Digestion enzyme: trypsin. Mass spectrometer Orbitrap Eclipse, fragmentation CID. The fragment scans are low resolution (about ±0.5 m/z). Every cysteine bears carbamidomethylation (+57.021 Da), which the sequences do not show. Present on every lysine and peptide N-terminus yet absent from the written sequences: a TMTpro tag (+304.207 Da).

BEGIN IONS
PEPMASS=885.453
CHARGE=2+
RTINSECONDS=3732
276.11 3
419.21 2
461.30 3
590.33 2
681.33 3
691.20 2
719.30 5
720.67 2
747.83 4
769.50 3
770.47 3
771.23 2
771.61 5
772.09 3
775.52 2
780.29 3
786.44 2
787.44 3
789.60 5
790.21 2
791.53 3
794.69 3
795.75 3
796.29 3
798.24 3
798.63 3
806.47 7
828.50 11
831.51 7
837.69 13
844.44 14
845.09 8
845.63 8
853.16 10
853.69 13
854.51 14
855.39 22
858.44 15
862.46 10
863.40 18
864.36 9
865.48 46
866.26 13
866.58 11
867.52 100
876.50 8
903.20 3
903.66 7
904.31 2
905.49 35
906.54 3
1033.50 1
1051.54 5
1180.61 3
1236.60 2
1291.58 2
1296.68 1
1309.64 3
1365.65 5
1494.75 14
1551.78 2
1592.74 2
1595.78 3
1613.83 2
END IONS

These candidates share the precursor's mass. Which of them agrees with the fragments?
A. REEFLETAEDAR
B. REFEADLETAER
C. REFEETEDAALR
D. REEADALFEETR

Which one? D, REEADALFEETR.

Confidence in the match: 99%
Peaks accounted for: y2 (276.11), b1 (461.30), b2 (590.33), y5 (681.33), b3 (719.30), y7 (865.48), precursor-H2O(2+) (876.50), b5 (905.49), b5 M+1 (906.54), y9-H2O (1033.50), y9 (1051.54), y10 (1180.61), b8 (1236.60), y11-H2O (1291.58), y11 (1309.64), b9 (1365.65), b10 (1494.75), b11 (1595.78)